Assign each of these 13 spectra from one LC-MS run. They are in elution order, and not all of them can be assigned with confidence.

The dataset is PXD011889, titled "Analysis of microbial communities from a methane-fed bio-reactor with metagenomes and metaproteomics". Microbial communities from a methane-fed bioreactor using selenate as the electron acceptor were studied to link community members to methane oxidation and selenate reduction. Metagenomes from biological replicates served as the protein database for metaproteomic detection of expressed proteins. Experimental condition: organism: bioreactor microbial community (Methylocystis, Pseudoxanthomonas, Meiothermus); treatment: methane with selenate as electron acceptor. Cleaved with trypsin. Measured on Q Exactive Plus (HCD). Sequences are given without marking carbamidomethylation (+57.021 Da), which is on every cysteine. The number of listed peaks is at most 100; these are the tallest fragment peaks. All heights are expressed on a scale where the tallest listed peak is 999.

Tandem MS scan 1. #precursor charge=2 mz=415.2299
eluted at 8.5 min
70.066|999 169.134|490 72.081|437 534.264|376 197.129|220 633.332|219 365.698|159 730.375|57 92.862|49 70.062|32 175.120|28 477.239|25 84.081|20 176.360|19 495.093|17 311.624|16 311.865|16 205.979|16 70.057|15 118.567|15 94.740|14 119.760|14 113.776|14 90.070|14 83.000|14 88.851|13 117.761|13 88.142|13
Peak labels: 70.066 (imm(P)), 72.081 (imm(V)), 169.134 (a2), 175.120 (y1), 197.129 (b2), 365.698 (y7²⁺), 477.239 (y4), 534.264 (y5), 633.332 (y6)
Match: VPVGSTNR
How sure: highly likely, 85%
Could also be: n/a

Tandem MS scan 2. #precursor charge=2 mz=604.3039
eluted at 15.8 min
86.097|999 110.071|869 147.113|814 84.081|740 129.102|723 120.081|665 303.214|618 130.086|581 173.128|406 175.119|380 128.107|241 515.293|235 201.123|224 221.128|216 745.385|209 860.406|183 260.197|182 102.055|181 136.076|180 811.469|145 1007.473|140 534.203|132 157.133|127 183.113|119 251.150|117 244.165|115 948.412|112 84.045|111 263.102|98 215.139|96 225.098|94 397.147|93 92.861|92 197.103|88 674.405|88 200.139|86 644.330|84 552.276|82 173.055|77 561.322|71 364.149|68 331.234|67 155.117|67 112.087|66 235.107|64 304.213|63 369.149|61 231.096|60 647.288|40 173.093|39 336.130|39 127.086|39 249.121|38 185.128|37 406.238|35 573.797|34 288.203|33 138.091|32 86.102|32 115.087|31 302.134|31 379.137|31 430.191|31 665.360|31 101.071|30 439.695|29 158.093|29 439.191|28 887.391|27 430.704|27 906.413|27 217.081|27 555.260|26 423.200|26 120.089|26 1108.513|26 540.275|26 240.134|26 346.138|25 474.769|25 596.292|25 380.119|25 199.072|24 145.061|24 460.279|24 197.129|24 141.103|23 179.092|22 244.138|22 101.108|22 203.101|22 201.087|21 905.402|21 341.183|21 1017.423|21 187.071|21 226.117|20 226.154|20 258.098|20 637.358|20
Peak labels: no ion series assigned
Match: unassigned

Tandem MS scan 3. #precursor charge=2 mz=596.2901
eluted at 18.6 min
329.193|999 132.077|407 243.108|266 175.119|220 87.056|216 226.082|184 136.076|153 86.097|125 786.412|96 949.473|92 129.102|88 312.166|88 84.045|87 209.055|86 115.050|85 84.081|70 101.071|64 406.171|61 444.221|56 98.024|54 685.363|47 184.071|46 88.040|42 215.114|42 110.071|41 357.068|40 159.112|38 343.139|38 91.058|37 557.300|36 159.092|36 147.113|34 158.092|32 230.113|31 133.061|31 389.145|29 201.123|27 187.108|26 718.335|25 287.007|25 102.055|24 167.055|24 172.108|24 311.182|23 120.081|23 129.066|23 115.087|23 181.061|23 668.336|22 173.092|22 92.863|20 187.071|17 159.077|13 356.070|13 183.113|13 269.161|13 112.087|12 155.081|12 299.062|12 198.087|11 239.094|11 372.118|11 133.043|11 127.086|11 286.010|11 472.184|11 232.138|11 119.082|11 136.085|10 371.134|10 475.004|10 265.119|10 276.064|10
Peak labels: 84.045 (imm(Q-NH3)), 87.056 (a1), 88.040 (imm(D)), 101.071 (imm(Q)), 112.087 (imm(R-NH3)), 136.076 (imm(Y)), 158.092 (y1-NH3), 175.119 (y1), 215.114 (a2), 226.082 (b2-NH3), 243.108 (b2), 389.145 (b3-NH3), 406.171 (b3), 557.300 (y5), 668.336 (y6-NH3), 685.363 (y6), 786.412 (y7), 949.473 (y8)
Match: NQYTQVDPAR
How sure: highly likely, 85%
Could also be: n/a

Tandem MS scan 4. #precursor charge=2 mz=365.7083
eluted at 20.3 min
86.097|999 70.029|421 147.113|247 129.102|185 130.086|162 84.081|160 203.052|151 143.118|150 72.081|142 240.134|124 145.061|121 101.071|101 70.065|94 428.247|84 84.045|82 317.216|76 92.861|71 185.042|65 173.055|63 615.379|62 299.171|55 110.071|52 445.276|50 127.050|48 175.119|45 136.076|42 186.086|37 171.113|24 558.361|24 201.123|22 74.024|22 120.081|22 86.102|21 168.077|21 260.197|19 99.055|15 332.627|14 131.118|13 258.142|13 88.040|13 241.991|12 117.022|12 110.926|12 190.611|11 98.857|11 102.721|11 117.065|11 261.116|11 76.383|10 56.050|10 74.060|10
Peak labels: 84.045 (imm(Q-NH3)), 84.081 (imm(K-NH3)), 86.097 (imm(L/I)), 88.040 (a1), 101.071 (imm(Q)), 129.102 (y1-H2O), 130.086 (y1-NH3), 143.118 (int. GL-CO), 145.061 (a2), 147.113 (y1), 171.113 (int. GL), 173.055 (b2), 186.086 (int. QG), 258.142 (a3), 260.197 (y2), 299.171 (int. GLQ), 317.216 (y3), 428.247 (y4-NH3), 445.276 (y4), 558.361 (y5), 615.379 (y6)
Match: DGLQGLK
How sure: highly likely, 95%
Could also be: n/a

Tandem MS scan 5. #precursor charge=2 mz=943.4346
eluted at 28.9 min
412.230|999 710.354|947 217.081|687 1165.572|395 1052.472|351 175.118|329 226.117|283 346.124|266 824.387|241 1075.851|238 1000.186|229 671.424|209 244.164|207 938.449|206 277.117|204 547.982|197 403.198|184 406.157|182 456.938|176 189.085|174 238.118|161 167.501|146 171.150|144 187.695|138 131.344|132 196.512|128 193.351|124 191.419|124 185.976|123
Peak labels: no ion series assigned
Match: unassigned

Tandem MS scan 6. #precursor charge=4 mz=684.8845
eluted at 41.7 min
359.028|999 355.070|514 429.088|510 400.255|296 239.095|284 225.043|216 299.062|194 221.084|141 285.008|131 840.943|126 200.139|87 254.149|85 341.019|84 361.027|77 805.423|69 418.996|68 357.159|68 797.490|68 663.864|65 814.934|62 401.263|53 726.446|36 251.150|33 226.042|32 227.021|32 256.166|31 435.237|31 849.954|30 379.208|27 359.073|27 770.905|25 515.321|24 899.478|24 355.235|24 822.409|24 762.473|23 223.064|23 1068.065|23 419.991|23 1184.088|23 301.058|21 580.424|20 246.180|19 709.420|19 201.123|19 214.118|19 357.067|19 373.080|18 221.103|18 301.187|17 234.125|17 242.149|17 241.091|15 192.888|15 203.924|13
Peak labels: no ion series assigned
Match: no confident match

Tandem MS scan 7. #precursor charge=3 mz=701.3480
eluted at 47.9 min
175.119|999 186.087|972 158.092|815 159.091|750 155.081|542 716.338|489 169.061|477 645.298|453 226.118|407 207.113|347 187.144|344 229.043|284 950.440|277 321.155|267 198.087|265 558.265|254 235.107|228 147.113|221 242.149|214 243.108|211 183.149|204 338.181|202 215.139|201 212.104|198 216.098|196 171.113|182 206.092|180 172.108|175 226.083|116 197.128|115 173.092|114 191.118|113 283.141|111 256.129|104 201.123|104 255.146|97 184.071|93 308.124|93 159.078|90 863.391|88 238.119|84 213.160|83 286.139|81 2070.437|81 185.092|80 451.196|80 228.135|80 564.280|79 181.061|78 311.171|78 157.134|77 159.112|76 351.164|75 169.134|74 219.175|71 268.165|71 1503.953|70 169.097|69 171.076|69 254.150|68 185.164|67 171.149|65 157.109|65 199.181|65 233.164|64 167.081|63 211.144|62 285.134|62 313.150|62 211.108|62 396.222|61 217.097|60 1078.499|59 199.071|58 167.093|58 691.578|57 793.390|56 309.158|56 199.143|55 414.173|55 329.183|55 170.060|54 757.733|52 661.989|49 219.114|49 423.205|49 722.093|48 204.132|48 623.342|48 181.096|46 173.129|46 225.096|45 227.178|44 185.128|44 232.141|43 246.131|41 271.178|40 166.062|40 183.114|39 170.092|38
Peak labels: no ion series assigned
Match: no reliable match

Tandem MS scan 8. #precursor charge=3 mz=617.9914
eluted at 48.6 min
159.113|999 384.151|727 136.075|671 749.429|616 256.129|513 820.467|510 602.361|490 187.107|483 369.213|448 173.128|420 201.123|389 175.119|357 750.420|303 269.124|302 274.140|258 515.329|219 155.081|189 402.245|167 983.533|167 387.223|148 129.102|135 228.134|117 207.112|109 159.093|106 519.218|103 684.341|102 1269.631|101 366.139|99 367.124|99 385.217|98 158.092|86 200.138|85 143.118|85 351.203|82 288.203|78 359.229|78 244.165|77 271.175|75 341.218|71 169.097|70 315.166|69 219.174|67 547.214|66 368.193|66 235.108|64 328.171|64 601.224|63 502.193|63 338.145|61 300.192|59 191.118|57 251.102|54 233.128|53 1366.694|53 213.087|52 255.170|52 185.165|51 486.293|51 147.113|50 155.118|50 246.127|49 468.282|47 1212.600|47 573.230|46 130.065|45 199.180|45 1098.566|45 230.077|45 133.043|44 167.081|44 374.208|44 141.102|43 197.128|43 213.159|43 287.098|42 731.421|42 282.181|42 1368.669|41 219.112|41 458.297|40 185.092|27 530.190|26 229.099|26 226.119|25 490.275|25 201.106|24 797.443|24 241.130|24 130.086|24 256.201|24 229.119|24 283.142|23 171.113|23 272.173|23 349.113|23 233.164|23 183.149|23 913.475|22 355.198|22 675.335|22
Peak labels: 136.075 (imm(Y)), 155.081 (int. PG), 158.092 (y1-NH3), 159.113 (a2), 169.097 (b2-H2O), 173.128 (int. SL-CO), 175.119 (y1), 185.165 (int. LV-CO), 187.107 (b2), 191.118 (int. AF-CO), 197.128 (int. VP), 200.138 (int. IN-CO), 201.123 (int. SL), 207.112 (int. YA-CO), 213.159 (int. LV), 219.112 (int. AF), 228.134 (int. IN), 230.077 (int. ND), 235.108 (int. YA), 256.129 (b3-H2O), 269.124 (int. PGN), 271.175 (y2-NH3), 274.140 (b3), 282.181 (int. VSL-H2O), 287.098 (int. GND), 288.203 (y2), 300.192 (int. VSL), 315.166 (int. SIN), 341.218 (int. INL), 359.229 (a4), 368.193 (int. VPGN), 369.213 (b4-H2O), 384.151 (int. PGND), 385.217 (y3-NH3), 387.223 (b4), 402.245 (y3), 458.297 (a5), 468.282 (b5-H2O), 486.293 (b5), 515.329 (y4), 547.214 (int. PGNDY), 602.361 (y5), 731.421 (y6-H2O), 749.429 (y6), 820.467 (y7), 983.533 (y8), 1098.566 (y9), 1212.600 (y10), 1269.631 (y11)
Match: SVSLVPGNDYAFSINLR
How sure: almost certain, 99%
Could also be: n/a

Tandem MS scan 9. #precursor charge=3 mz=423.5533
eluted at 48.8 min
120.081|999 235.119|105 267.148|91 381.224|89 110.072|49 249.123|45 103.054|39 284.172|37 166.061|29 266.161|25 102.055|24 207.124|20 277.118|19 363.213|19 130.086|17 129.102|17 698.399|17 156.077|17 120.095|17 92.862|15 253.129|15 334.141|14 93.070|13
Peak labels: 102.055 (imm(E)), 110.072 (imm(H)), 120.081 (imm(F)), 129.102 (y1-H2O), 130.086 (y1-NH3), 207.124 (int. PH-CO), 235.119 (int. PH), 249.123 (int. FE-CO), 266.161 (y2-H2O), 267.148 (a2), 277.118 (int. FE), 284.172 (y2), 334.141 (int. FEG), 363.213 (y3-H2O), 381.224 (y3), 698.399 (y6)
Match: FFFEGFLPHK
How sure: highly likely, 90%
Could also be: n/a

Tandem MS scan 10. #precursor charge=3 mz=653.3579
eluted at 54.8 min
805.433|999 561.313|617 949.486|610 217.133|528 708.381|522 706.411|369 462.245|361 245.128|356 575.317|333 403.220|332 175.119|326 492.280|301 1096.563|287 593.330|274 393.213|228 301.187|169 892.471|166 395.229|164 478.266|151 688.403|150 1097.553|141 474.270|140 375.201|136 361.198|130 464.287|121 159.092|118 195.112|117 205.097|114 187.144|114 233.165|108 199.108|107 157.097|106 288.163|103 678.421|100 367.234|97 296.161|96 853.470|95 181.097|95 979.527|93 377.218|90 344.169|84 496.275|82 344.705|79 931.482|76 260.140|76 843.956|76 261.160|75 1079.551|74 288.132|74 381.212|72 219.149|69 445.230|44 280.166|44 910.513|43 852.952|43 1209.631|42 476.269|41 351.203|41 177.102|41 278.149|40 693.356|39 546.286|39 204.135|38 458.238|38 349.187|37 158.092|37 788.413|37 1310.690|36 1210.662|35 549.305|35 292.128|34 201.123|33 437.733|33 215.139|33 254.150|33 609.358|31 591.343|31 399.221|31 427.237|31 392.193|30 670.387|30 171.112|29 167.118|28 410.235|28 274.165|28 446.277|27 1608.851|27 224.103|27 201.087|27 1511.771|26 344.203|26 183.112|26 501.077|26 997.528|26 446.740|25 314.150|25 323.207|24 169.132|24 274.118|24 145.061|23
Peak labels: 145.061 (int. GS), 157.097 (b2), 158.092 (y1-NH3), 159.092 (imm(W)), 167.118 (int. PP-CO), 171.112 (int. PT-CO), 175.119 (y1), 177.102 (int. FG-CO), 181.097 (int. PT-H2O), 183.112 (int. TV-H2O), 187.144 (int. TL-CO), 195.112 (int. PP), 199.108 (int. PT), 201.123 (int. TV), 205.097 (int. FG), 215.139 (int. TL), 217.133 (int. PF-CO), 233.165 (int. LF-CO), 245.128 (int. PF), 254.150 (b3), 260.140 (int. TW-CO), 261.160 (int. LF), 274.118 (int. FGS-H2O), 278.149 (int. PPT-H2O), 288.132 (int. TW), 292.128 (int. FGS), 296.161 (int. PPT), 323.207 (a4), 344.169 (y2-NH3), 351.203 (b4), 361.198 (y2), 393.213 (int. PPPT), 395.229 (int. PPTV), 399.221 (int. PTVT), 403.220 (y6²⁺), 437.733 (y7-H2O²⁺), 446.740 (y7²⁺), 462.245 (y3), 492.280 (int. PPPTV), 496.275 (int. PPTVT), 549.305 (b6), 561.313 (y4), 593.330 (int. PPPTVT), 609.358 (int. PPTVTL), 708.381 (y5), 788.413 (y6-NH3), 805.433 (y6), 843.956 (y15-H2O²⁺), 852.952 (y15²⁺), 892.471 (y7), 931.482 (y8-H2O), 949.486 (y8), 979.527 (p²⁺), 1096.563 (y9), 1209.631 (y10), 1310.690 (y11)
Match: GVPPPTVTLFGSPFVTWR
How sure: almost certain, 99%
Could also be: n/a

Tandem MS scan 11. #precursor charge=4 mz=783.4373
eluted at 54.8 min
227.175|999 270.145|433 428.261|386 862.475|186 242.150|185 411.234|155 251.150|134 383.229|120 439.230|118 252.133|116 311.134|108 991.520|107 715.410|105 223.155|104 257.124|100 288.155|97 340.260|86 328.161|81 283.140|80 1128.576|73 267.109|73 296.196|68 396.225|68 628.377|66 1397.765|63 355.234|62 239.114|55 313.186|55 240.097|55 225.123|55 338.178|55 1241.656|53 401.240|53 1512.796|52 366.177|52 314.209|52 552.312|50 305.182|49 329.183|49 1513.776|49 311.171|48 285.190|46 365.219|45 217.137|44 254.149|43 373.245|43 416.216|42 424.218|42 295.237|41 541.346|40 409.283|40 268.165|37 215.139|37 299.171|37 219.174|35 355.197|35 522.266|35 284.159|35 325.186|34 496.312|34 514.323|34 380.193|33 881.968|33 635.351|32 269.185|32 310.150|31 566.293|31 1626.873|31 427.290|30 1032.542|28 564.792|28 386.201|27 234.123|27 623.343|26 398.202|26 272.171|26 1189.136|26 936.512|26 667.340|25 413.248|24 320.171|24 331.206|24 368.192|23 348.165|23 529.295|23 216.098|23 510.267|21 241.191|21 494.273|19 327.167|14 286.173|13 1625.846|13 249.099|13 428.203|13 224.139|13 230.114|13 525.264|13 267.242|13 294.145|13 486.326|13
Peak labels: 227.175 (b2), 254.149 (int. PGV), 257.124 (int. QGA), 268.165 (int. IPG), 270.145 (int. LSS-H2O), 288.155 (int. LSS), 296.196 (int. LLS-H2O), 299.171 (int. LQG), 311.171 (int. SLQ-H2O), 313.186 (int. GAAI), 314.209 (int. LLS), 328.161 (int. QGAA), 329.183 (int. SLQ), 331.206 (y3), 340.260 (b3), 355.197 (int. SIPG), 366.177 (int. HID), 380.193 (int. LHE), 386.201 (int. SLQG), 401.240 (int. LLSS), 409.283 (b4-H2O), 411.234 (y4-NH3), 416.216 (int. SSLQ), 427.290 (b4), 428.261 (y4), 439.230 (int. TSIH), 486.326 (a5), 496.312 (b5-H2O), 514.323 (b5), 541.346 (y5), 564.792 (y10²⁺), 628.377 (y6), 715.410 (y7), 862.475 (y8), 881.968 (y16²⁺), 991.520 (y9), 1032.542 (y19²⁺), 1128.576 (y10), 1241.656 (y11), 1397.765 (y13), 1512.796 (y14), 1625.846 (y15)
Match: ILLSSLQGAAITSIHIDGVLHEFSSIPGVR
How sure: almost certain, 99%
Could also be: n/a

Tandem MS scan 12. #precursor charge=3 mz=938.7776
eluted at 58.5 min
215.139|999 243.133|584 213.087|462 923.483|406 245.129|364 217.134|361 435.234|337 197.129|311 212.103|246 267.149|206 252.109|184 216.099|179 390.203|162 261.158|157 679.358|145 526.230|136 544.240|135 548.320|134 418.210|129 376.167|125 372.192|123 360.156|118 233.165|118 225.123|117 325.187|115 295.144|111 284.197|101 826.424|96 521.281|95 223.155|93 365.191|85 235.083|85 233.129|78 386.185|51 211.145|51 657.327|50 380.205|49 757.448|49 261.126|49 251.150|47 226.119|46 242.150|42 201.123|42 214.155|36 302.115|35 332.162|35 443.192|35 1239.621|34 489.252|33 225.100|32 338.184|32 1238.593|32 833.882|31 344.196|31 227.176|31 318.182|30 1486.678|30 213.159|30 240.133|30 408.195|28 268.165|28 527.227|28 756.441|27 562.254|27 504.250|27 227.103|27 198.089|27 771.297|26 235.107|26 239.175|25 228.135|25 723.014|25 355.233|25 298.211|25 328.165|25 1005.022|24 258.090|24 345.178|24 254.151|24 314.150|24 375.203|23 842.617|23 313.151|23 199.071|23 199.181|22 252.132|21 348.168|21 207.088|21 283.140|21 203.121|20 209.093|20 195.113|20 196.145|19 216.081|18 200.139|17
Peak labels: 215.139 (a2), 225.123 (b2-H2O), 243.133 (b2), 318.182 (int. FLG), 338.184 (y2), 365.191 (int. NHI), 372.192 (b3-H2O), 376.167 (int. PFM), 390.203 (b3), 418.210 (y3-NH3), 435.234 (y3), 489.252 (int. PFML), 548.320 (y4), 657.327 (b11-NH3²⁺), 679.358 (y5), 826.424 (y6), 923.483 (y7), 1238.593 (y9)
Match: ELFFLGVNHICMDWEPFMLPYR
How sure: highly likely, 90%
Could also be: n/a

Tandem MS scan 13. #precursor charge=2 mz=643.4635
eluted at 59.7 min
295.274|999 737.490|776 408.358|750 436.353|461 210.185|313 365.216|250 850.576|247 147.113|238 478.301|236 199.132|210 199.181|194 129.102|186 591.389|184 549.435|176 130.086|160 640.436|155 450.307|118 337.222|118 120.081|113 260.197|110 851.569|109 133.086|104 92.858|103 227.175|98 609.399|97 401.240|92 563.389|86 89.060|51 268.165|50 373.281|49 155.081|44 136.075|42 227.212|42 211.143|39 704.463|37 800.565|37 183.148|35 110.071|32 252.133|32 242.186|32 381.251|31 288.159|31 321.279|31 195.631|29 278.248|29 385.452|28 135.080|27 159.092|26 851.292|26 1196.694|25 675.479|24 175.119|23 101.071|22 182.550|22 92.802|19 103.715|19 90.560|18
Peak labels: no ion series assigned
Match: unidentified